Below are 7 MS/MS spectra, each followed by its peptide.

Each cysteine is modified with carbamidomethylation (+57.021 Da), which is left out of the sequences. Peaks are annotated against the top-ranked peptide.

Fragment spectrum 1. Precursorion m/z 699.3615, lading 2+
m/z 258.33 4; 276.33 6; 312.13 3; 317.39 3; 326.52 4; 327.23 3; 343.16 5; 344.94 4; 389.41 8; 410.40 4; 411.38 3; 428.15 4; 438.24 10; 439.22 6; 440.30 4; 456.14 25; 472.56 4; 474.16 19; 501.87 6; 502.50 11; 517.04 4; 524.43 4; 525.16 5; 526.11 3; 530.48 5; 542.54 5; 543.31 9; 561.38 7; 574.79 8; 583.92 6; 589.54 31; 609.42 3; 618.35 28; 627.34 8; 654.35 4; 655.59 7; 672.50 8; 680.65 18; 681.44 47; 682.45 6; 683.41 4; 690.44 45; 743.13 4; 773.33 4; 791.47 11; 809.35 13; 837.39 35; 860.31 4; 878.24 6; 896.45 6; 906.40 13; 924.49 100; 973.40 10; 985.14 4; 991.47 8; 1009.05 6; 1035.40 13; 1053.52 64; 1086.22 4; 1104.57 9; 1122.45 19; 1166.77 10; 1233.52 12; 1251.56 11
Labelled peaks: 276.33 [y2 +EK], 389.41 [y3 +L], 502.50 [y4 +L], 589.54 [y5 +S], 837.39 [y7 +FT], 924.49 [y8 +S], 1053.52 [y9 +E], 1166.77 [y10 +L], 583.92 [y10^2], 627.34 [y11^2 +S], 474.16 [b5], 561.38 [b6 +S], 809.35 [b8 +FT], 896.45 [b9 +S], 1122.45 [b11 +LL], 1251.56 [b12 +E], 672.50 [y6-18], 906.40 [y8-18], 1035.40 [y9-18], 574.79 [y10-18^2], 618.35 [y11-18^2], 327.23 [b4-18], 456.14 [b5-18], 543.31 [b6-18], 791.47 [b8-18], 878.24 [b9-18], 991.47 [b10-18], 1104.57 [b11-18], 1233.52 [b12-18]
Sequences that fit: {"SGSLESFTSLLEK": "almost certain, 99%"}
Theoretical neutral mass: 1396.7086 Da | Error: -0.1 ppm

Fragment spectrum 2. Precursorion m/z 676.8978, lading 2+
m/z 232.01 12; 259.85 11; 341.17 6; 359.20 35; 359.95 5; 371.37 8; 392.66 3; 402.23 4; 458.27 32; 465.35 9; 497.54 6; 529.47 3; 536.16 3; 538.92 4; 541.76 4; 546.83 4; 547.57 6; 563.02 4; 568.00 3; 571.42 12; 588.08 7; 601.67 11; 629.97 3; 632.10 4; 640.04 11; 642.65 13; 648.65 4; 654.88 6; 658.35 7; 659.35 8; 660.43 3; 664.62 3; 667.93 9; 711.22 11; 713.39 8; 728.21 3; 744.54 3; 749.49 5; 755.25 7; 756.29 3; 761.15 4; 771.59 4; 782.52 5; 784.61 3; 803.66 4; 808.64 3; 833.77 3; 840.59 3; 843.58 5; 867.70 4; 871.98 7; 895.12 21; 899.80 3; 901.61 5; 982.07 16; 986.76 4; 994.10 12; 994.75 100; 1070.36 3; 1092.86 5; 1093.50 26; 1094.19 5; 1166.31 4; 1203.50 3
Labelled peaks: 371.37 [y3 +PVR], 458.27 [y4 +S], 571.42 [y5 +I], 642.65 [y6 +A], 713.39 [y7 +A], 994.75 [y10 +PLA], 1093.50 [y11 +V], 259.85 [b2 +CV], 359.20 [b3 +V], 640.04 [b6 +PLA], 711.22 [b7 +A], 782.52 [b8 +A], 341.17 [b3-18], 232.01 [a2], 667.93 [parent-18^2]
Sequences that fit: {"CVVPLAAAISPVR": "almost certain, 99%"}
Theoretical neutral mass: 1351.7646 Da | Error: +12.2 ppm | Taxon: Oryza sativa

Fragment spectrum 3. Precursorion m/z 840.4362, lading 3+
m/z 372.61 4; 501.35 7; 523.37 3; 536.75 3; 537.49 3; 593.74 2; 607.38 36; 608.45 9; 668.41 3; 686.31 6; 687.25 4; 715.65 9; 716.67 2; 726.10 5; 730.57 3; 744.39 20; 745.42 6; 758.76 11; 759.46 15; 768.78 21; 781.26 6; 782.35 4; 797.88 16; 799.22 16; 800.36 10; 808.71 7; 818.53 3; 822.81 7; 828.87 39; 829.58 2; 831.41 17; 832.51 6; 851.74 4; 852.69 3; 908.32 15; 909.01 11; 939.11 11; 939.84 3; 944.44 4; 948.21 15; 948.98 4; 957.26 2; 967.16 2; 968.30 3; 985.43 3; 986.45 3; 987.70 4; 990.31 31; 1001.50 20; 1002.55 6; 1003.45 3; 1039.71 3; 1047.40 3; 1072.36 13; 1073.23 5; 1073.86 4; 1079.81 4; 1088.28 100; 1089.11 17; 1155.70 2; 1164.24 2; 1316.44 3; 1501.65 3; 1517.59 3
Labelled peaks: 607.38 [y5], 744.39 [y6 +H], 831.41 [y7 +S], 944.44 [y8 +L], 1001.50 [y9 +G], 501.35 [y9^2], 1072.36 [y10 +A], 536.75 [y10^2], 730.57 [y13^2 +CNL], 758.76 [y14^2 +G], 908.32 [y17^2 +ISV], 990.31 [y18^2 +Y], 1039.71 [y19^2 +V], 1088.28 [y20^2 +P], 768.78 [y21^3 +K], 523.37 [b5-18], 686.31 [b6-18], 715.65 [b13-18^2], 948.21 [b18-18^2], 608.45 [y5 iso1], 745.42 [y6 iso1], 832.51 [y7 iso1], 1002.55 [y9 iso1], 1073.23 [y10 iso1]
Sequences that fit: {"ESKPVYISVGCNLAGLSHPTFSR": "almost certain, 99%"}
Theoretical neutral mass: 2518.2638 Da | Error: +9.1 ppm

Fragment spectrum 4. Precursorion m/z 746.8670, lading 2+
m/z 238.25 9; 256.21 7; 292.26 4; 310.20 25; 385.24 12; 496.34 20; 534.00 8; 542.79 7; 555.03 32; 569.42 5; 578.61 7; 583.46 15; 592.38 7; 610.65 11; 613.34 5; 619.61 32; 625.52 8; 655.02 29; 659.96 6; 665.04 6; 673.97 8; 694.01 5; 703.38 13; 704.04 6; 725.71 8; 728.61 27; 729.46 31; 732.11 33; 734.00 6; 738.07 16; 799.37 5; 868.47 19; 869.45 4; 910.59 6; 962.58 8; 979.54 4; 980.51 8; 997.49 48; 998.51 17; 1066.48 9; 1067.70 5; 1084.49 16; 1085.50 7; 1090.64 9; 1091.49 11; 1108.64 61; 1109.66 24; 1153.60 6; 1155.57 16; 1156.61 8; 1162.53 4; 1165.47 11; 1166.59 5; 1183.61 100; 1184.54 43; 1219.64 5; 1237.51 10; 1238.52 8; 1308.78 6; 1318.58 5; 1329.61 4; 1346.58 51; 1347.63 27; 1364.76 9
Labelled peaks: 310.20 [y2 +YK], 496.34 [y4 +SV], 625.52 [y5 +E], 910.59 [y7 +RE], 1108.64 [y9 +PT], 555.03 [y9^2], 1237.51 [y10 +E], 619.61 [y10^2], 1308.78 [y11 +A], 655.02 [y11^2], 703.38 [y12^2 +P], 256.21 [b3 +SPA], 385.24 [b4 +E], 868.47 [b8], 997.49 [b9 +E], 1084.49 [b10 +S], 542.79 [b10^2], 1183.61 [b11 +V], 592.38 [b11^2], 1346.58 [b12 +Y], 673.97 [b12^2], 292.26 [y2-18], 1090.64 [y9-18], 1091.49 [y9-17], 1219.64 [y10-18], 238.25 [b3-18], 979.54 [b9-18], 980.51 [b9-17], 1066.48 [b10-18], 1329.61 [b12-17], 1155.57 [a11], 1318.58 [a12], 583.46 [b6 or b11-18^2], 738.07 [parent-18^2], 869.45 [b8 iso1], 998.51 [b9 iso1], 1085.50 [b10 iso1], 1109.66 [y9 iso1], 1184.54 [b11 iso1], 1238.52 [y10 iso1], 1347.63 [b12 iso1]
Sequences that fit: {"SPAEPTREESVYK": "almost certain, 99%"}
Theoretical neutral mass: 1491.7205 Da | Error: -0.7 ppm | Taxon: Oryza sativa

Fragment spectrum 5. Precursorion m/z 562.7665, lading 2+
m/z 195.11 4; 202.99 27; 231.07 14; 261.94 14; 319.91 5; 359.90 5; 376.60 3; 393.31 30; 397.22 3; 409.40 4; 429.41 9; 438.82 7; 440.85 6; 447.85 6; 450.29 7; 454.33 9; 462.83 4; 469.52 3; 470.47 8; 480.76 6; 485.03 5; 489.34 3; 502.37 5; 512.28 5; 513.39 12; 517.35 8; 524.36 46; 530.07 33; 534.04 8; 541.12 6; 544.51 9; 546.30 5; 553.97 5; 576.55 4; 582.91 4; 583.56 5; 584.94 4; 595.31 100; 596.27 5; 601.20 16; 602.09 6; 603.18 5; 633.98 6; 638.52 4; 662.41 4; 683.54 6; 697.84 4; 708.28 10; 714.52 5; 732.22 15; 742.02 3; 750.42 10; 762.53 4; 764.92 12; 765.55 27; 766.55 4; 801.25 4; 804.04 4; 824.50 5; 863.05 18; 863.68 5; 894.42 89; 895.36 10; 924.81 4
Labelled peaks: 261.94 [y2 +SR], 393.31 [y3 +M], 524.36 [y4 +M], 595.31 [y5 +A], 708.28 [y6 +L], 894.42 [y8 +EG], 513.39 [y9^2 +M], 231.07 [b2 +VM], 530.07 [b5 +EGL], 601.20 [b6 +A], 732.22 [b7 +M], 512.28 [b5-18], 202.99 [a2], 596.27 [y5 iso1], 602.09 [b6 iso1], 895.36 [y8 iso1]
Sequences that fit: {"VMEGLAMMSR": "almost certain, 99%"}
Theoretical neutral mass: 1123.5188 Da | Error: -0.3 ppm

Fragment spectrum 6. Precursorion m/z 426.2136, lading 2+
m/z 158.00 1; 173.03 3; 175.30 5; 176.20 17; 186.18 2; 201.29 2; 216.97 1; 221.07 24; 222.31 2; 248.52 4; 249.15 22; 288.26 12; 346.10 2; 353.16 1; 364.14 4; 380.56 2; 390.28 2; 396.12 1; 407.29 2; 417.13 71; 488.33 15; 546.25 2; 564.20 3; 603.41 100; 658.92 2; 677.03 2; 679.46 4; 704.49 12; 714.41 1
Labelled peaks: 175.30 [y1 +R], 288.26 [y2 +I], 488.33 [y4 +AE], 603.41 [y5 +D], 704.49 [y6 +T], 249.15 [b2 +FT], 364.14 [b3 +D], 564.20 [b5 +AE], 346.10 [b3-18], 221.07 [a2]
Sequences that fit: {"FTDAEIR": "almost certain, 99%"}
Theoretical neutral mass: 850.4185 Da | Error: -6.8 ppm | Taxon: Oryza sativa

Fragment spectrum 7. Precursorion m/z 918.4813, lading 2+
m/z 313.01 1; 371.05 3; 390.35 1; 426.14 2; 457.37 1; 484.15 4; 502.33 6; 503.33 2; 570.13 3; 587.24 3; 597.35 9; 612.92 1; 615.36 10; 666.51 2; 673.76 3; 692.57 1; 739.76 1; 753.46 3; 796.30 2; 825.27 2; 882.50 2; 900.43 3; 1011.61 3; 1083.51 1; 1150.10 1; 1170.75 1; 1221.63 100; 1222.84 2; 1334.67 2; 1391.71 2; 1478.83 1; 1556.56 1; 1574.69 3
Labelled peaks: 390.35 [y3 +QSR], 666.51 [y5 +YL], 753.46 [y6 +S], 882.50 [y7 +E], 1011.61 [y8 +E], 1221.63 [y10 +PL], 1391.71 [y12 +GI], 796.30 [y14^2 +LS], 502.33 [b5], 615.36 [b6 +I], 1170.75 [b11], 484.15 [b5-18], 597.35 [b6-18], 587.24 [a6]
Sequences that fit: {"MILSGIPLEESYLQSR": "almost certain, 99%"}
Theoretical neutral mass: 1834.9499 Da | Error: -1.0 ppm

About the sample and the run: organism=Oryza sativa. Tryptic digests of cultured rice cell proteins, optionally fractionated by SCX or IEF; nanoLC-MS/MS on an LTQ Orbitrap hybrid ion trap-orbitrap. Proteins were digested with trypsin. The spectra were recorded on LTQ Orbitrap. MS2 resolution: low (0.5 m/z tolerance).